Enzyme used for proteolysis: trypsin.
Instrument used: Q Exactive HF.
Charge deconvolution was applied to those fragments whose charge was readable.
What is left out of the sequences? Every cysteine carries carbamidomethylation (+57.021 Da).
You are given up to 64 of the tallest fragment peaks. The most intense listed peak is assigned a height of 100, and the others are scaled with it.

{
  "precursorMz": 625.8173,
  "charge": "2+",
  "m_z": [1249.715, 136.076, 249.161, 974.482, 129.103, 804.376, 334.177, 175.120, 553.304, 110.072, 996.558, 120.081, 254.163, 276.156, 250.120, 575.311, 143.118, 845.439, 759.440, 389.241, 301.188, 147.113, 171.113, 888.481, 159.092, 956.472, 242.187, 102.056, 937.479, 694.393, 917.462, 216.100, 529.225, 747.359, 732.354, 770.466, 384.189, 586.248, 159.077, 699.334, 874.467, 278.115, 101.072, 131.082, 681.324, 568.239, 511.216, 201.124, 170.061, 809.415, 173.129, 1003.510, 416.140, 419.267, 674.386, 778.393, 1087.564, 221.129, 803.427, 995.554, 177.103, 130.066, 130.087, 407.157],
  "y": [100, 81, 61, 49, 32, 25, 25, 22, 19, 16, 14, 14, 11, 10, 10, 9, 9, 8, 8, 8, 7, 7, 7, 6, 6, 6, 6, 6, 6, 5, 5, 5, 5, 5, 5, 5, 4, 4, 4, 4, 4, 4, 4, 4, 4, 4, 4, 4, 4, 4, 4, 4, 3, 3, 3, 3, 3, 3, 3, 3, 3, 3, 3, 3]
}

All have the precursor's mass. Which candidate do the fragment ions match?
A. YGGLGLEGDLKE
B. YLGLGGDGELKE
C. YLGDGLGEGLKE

YLGLGGDGELKE, labeled B. Matched b and y fragment ions: 6 for A, 9 for B and 7 for C.

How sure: 99%
Ions assigned: 102.056 [imm. E] | 136.076 [imm. Y] | 249.161 [a2+] | 276.156 [y2+] | 334.177 [b3+] | 389.241 [y3+] | 575.311 [y5+] | 747.359 [y7+] | 804.376 [y8+] | 917.462 [y9+] | 956.472 [y10-H2O+] | 974.482 [y10+] | 1087.564 [y11+]